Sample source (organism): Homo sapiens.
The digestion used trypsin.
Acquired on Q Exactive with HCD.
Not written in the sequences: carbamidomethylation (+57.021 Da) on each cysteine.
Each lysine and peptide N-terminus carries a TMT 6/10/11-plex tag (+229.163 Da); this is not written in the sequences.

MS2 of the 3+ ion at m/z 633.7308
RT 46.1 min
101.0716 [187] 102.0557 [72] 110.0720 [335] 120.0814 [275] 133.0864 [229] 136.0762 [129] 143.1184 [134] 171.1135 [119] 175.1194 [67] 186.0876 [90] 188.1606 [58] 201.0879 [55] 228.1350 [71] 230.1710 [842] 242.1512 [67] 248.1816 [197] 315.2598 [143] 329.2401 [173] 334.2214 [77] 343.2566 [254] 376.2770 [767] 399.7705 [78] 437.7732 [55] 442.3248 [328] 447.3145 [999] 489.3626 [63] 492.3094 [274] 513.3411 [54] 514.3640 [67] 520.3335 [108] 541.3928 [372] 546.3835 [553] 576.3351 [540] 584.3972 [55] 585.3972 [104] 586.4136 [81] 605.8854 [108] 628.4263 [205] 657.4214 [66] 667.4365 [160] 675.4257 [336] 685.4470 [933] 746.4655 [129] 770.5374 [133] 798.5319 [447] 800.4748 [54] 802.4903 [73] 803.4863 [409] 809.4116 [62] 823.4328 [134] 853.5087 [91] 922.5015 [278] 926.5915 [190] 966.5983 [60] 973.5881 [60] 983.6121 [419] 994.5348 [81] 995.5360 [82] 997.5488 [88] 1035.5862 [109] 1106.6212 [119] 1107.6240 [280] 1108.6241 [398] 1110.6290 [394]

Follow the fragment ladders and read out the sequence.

The precursor appears at m/z 633.7308 with charge 3+; its neutral mass is 1898.171 Da.

y-ion series, C-terminus onward, starting at 19.018 (water plus a proton):
y1 376.2770: +357.2592 = K(+229.16)
y2 447.3145: +71.0375 = A
y3 546.3835: +99.0690 = V
y4 675.4257: +129.0422 = E
y5 746.4655: +71.0398 = A
y6 803.4863: +57.0208 = G
y8 973.5881: +170.1018 = perhaps A + V, or G + L/I (order unknown)
The last y ion falls 925.59 short of MH+, which corresponds to a gap of unknown composition

b series (read from the N-terminus; start 1.007, a proton):
b1 329.2401: +328.2328 = V with the terminal +229.16
b2 442.3248: +113.0847 = L/I
b3 541.3928: +99.0680 = V
b4 628.4263: +87.0335 = S
b5 685.4470: +57.0207 = G
b6 798.5319: +113.0849 = L/I
b7 926.5915: +128.0596 = Q
b8 983.6121: +57.0206 = G

Given the precursor mass, the b ion at 983.6121 and the y ion at 803.4863 break bonds that are 113.09 apart: L/I

The matched sequence, VLVSGLQGLGAEVAK, has a theoretical mass of 1898.161 Da. These steps cannot tell L from I.

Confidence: 99%
Fragment assignments:
* 101.07 = immonium Q
* 102.06 = immonium E
* 143.12 = internal-GL-CO
* 171.11 = internal-GL
* 186.09 = internal-QG
* 201.09 = internal-AE
* 228.14 = internal-GLG
* 230.17 = tag ion
* 242.15 = internal-LQ
* 329.24 = b1
* 376.28 = y1
* 442.32 = b2
* 447.31 = y2
* 541.39 = b3
* 546.38 = y3
* 628.43 = b4
* 657.42 = y4-H2O
* 667.44 = b5-H2O
* 675.43 = y4
* 685.45 = b5
* 746.47 = y5
* 770.54 = a6
* 798.53 = b6
* 803.49 = y6
* 926.59 = b7
* 973.59 = y8
* 983.61 = b8